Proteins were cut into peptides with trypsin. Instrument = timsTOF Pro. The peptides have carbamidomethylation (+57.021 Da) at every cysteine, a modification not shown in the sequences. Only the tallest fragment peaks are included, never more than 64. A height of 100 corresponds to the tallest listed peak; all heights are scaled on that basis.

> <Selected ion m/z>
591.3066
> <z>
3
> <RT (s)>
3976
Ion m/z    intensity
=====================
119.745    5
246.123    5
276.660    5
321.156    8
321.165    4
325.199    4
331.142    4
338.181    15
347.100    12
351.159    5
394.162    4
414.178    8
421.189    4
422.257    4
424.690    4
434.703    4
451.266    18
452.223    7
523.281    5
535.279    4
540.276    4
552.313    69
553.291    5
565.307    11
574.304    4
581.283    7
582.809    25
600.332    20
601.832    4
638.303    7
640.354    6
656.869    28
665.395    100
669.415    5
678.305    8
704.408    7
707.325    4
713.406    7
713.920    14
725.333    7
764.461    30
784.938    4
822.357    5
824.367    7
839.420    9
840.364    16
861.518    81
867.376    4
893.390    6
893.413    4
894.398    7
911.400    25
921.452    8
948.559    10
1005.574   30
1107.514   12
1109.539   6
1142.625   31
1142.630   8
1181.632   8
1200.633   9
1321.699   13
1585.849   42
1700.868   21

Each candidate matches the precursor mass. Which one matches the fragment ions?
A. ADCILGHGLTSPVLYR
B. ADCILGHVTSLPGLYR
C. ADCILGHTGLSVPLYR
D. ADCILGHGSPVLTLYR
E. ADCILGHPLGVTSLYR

ADCILGHGSPVLTLYR, labeled D.

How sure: 0.99
Peaks accounted for:
| m/z | ion |
|---|---|
| 276.660 | y4++ |
| 321.156 | y2-NH3 |
| 338.181 | y2 |
| 347.100 | b3 |
| 422.257 | y7-H2O++ |
| 451.266 | y3 |
| 535.279 | y4-NH3 |
| 552.313 | y4 |
| 600.332 | y11++ |
| 656.869 | y12++ |
| 665.395 | y5 |
| 704.408 | y13-H2O++ |
| 713.406 | y13++ |
| 764.461 | y6 |
| 824.367 | b8 |
| 861.518 | y7 |
| 893.390 | b9-H2O |
| 911.400 | b9 |
| 948.559 | y8 |
| 1005.574 | y9 |
| 1107.514 | b11 |
| 1142.630 | y10 |
| 1181.632 | y11-H2O |
| 1585.849 | y14 |
| 1700.868 | y15 |